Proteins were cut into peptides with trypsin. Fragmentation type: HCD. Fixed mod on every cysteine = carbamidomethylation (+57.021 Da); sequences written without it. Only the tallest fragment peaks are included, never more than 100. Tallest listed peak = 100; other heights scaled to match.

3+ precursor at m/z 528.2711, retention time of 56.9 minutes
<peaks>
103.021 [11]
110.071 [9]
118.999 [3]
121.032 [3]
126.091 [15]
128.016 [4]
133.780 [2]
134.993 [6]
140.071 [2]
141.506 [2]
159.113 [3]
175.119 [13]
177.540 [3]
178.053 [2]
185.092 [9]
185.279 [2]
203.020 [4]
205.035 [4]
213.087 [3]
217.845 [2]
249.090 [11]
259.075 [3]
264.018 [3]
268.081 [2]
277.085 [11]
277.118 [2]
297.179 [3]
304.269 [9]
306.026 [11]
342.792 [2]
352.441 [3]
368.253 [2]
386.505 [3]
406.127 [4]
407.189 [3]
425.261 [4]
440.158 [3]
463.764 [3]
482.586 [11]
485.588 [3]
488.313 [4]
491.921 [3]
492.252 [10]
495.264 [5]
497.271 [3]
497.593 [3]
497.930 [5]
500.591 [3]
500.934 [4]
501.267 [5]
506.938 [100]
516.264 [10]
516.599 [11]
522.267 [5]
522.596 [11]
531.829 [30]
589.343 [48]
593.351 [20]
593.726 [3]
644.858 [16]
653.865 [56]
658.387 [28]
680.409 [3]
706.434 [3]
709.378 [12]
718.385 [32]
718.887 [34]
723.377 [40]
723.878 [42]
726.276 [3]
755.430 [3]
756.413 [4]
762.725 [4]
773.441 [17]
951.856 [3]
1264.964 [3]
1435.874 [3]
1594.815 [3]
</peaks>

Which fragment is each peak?
  175.119 y1 +R
  425.261 y3 +HL
  593.351 y5 +PA
  297.179 y5++
  706.434 y6 +L
  488.313 y8++ +IR
  531.829 y9++ +S
  589.343 y10++ +D
  653.865 y11++ +E
  718.385 y12++ +E
  277.085 b2 +M[Oxidation]E
  406.127 b3 +E
  644.858 y11-H2O++
  709.378 y12-H2O++
  213.087 b2-CH4SO
  259.075 b2-H2O
  249.090 a2
  506.938 prec-CH4SO+++
  522.267 prec-H2O+++
  522.596 prec-NH3+++
  110.071 imm. H
  718.887 y12++ isotope

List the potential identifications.
- M[Oxidation]EEDSIRLPAHLR (almost certain, 99%)

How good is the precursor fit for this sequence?
The m/z should be 528.2717 in theory, so the error is -1.2 ppm.